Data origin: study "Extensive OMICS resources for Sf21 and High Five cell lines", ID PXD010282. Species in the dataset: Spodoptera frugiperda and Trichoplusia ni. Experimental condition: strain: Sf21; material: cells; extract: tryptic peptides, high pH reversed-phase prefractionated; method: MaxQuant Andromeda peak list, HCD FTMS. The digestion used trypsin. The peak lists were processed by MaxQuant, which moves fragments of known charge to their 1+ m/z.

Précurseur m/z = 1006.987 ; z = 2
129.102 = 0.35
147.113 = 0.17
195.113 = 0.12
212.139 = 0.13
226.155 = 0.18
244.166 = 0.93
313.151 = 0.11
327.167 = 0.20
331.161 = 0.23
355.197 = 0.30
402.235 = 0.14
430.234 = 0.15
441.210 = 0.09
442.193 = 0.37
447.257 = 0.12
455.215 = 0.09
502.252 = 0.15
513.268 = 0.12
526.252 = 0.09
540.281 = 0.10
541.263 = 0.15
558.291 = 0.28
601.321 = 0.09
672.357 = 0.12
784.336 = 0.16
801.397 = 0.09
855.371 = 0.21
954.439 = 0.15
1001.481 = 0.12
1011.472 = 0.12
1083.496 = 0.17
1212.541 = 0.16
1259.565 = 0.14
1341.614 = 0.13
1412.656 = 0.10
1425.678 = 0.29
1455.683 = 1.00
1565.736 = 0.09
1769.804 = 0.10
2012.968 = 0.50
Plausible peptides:
1. KSDVQPVEEAEEAVEEPK (confident, 99%)
PTMs: none; Molecular formula: C85H137N21O35; Intensity explained: 71%; Backbone bonds with an ion: 11 of 17; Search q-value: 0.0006; Precursor neutral mass: 2011.959 Da; Residues the ladder does not order: K1-D3, P6-V7, A10-E11
Fragment ions: 1455.683 y13 | 244.166 y2 | 2012.968 precursor | 129.102 y1-H2O | 355.197 y3-H2O | 558.291 b5 | 331.161 b3 | 226.155 y2-H2O | 147.113 y1 | 502.252 y4 | 541.263 b5-NH3 | 430.234 b4 | 1259.565 y11 | 402.235 a4 | 1341.614 b12 | 672.357 y6 | 1001.481 y9 | 313.151 b3-H2O | 1412.656 b13 | 540.281 b5-H2O | 1769.804 b16 | 601.321 y5 | 455.215 int(PVEE) | 1565.736 y14-H2O | 801.397 y7 | 526.252 int(PVEEA)